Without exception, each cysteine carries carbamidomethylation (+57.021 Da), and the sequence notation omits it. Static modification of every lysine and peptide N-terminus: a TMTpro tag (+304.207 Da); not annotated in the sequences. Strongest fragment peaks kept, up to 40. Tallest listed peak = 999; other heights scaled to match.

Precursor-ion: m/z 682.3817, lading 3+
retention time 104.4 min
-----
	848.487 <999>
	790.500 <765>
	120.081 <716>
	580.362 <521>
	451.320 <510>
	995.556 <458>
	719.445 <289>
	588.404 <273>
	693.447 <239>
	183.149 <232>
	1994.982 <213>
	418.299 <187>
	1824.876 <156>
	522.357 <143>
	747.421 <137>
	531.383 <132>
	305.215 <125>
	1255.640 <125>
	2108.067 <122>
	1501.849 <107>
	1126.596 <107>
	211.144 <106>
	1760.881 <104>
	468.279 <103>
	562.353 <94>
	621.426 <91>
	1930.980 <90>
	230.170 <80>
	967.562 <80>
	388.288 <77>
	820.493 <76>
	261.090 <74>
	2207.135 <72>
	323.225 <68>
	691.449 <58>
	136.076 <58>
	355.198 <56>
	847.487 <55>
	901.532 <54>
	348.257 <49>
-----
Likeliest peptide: ILGMEFMEPLEK
Estimated probability: 0.99
Modifications: only the fixed ones
Monoisotopic mass: 2044.1234 Da
Matched intensity: 78%
Source protein: Meckelin (Tmem67, P0C152)
Protein positions: 902-913
Assignments:
451.320 → y1
580.362 → y2
693.447 → y3
790.500 → y4
418.299 → b1
531.383 → b2
588.404 → b3
719.445 → b4
848.487 → b5
995.556 → b6
1126.596 → b7
1255.640 → b8
562.353 → y2-H2O
901.532 → y5-H2O
691.449 → a4
820.493 → a5
967.562 → a6
183.149 → internal PL-CO
211.144 → internal PL
261.090 → internal ME
120.081 → imm. F
305.215 → tag ion

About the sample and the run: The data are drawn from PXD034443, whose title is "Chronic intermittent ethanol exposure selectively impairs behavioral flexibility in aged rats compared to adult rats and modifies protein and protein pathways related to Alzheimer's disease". Sample source (organism): Rattus norvegicus. Recorded for this sample: material: hippocampus; time: young adult (8 weeks old at start); tmt mix: ethanol gavage and water gavage rats; fraction: 9. Digestion was done with trypsin. Source instrument: Q Exactive HF.